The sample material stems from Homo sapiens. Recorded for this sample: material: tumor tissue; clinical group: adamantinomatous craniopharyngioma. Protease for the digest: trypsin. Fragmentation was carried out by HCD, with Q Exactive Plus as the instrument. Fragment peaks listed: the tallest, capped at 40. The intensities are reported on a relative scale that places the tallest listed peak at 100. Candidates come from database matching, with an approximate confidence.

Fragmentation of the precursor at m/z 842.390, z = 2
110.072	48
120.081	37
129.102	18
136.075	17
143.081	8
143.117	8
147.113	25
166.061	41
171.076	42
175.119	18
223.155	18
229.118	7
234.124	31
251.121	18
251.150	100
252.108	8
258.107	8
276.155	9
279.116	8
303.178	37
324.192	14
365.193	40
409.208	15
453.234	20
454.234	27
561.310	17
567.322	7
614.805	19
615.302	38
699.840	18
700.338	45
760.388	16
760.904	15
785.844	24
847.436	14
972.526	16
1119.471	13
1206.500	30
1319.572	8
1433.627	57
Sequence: IHNLSSEMFSEFDK - very high
Explained intensity: 49% | Bonds covered: 7 of 13 | Source protein: Prolactin (PRL, P01236) | Species: Homo sapiens | Cleavage: one end was not made by the enzyme | Residues whose order the peaks leave open: S6-E11, F12-D13
Peak identities:
110.072	imm(H)
120.081	imm(F)
129.102	y1-H2O
147.113	y1
223.155	a2
251.121	int. MF-CO
251.150	b2
252.108	int. HN
279.116	int. MF
365.193	b3
409.208	y3
785.844	y13²⁺
1119.471	y9
1206.500	y10
1319.572	y11
1433.627	y12